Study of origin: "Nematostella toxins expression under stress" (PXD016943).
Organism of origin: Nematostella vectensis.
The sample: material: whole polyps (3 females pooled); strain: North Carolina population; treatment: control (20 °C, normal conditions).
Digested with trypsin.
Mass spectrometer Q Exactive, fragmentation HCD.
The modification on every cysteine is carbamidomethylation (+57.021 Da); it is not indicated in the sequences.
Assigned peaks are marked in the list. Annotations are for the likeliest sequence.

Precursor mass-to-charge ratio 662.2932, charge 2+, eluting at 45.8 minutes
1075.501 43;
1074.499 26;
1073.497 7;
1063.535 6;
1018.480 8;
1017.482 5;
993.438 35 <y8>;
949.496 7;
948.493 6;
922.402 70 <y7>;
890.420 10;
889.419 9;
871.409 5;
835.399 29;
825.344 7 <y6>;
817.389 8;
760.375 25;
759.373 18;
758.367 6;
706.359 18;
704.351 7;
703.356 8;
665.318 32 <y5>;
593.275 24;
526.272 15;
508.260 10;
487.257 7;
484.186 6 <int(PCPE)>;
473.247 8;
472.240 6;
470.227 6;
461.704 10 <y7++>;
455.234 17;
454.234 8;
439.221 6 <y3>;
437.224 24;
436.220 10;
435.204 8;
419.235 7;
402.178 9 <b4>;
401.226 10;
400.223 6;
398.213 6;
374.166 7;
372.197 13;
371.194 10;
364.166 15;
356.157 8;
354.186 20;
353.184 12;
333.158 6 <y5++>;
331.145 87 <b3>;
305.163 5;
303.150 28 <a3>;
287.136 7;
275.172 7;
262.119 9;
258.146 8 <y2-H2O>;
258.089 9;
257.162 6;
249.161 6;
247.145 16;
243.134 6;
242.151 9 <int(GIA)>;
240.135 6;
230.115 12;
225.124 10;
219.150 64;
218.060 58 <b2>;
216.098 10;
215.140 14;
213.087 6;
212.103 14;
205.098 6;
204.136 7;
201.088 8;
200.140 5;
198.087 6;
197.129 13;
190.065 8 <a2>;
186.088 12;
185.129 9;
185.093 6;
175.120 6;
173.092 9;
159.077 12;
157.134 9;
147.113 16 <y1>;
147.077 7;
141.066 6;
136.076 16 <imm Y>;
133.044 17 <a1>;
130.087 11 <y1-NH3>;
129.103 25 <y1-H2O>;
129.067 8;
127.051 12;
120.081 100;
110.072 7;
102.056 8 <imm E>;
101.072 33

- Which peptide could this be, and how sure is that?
  CGIAPCPEYEK
Posterior probability: 99%

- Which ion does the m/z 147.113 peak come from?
  m/z 147.113 is labelled y1, which refers to the last residue (K), charge 1+.

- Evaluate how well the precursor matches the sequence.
  Error in ppm: +6.3 (calculated m/z 662.2890).

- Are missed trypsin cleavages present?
  None present.